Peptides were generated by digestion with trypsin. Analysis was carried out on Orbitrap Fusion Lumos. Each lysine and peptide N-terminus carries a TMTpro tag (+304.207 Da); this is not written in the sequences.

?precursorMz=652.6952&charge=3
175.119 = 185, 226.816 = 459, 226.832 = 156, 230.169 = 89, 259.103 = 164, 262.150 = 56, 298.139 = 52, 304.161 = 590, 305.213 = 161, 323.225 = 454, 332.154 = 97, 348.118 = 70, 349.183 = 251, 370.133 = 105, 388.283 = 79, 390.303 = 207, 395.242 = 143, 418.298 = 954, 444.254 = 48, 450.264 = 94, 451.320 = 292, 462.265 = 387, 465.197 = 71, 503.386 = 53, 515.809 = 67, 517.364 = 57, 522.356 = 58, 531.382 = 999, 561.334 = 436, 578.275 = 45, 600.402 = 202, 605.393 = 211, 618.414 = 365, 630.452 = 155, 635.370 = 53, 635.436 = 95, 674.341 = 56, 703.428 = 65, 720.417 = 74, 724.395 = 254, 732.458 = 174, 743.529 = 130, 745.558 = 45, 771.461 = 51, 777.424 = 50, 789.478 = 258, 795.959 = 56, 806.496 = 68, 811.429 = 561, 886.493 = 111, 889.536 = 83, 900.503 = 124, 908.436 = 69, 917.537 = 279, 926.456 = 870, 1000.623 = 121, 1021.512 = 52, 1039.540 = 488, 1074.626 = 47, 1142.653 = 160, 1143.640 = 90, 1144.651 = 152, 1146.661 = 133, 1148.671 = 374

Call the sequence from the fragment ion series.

The neutral mass calculated from the precursor m/z 652.6952 and charge 3+ is 1955.064 Da.

y-ion series, C-terminus onward, starting at 19.018 (water plus a proton):
y1 175.119: +156.101 = R
y2 262.150: +87.031 = S
y3 349.183: +87.033 = S
y4 462.265: +113.082 = L/I
y5 561.334: +99.069 = V
y6 724.395: +163.061 = Y
y7 811.429: +87.034 = S
y8 926.456: +115.027 = D
y9 1039.540: +113.084 = L/I
MH+ minus the last y ion: 916.53 = an unread stretch

b-ion ladder, read starting at the N-terminus, from a single proton (1.007):
b1 418.298: +417.291 = L/I with the terminal +304.21
b2 531.382: +113.084 = L/I
b3 618.414: +87.032 = S
b4 732.458: +114.044 = N
b5 789.478: +57.020 = G
b6 917.537: +128.059 = Q

For the matched peptide, LISNGQLDSYVISSR, the calculated mass is 1955.065 Da. Caveat: nothing in these steps tells L from I.

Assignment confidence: very high, 99%
Explained peaks: y1 = 175.12 | y2 = 262.15 | y3 = 349.18 | y4 = 462.27 | y5 = 561.33 | y6 = 724.40 | y7 = 811.43 | y8 = 926.46 | y9 = 1039.54 | b1 = 418.30 | b2 = 531.38 | b3 = 618.41 | b4 = 732.46 | b5 = 789.48 | b6 = 917.54 | y3-NH3 = 332.15 | y4-H2O = 444.25 | b3-H2O = 600.40 | b5-H2O = 771.46 | b6-NH3 = 900.50 | a1 = 390.30 | a2 = 503.39 | a6 = 889.54 | internal SNG = 259.10 | internal DSYV = 465.20 | cleaved tag = 305.21
Likely co-fragmented peptide: ILVIAADER (2+, m/z 652.40): y2 = 304.16 | b3 = 630.45 | y6 = 674.34 | b4 = 743.53 | y8 = 886.49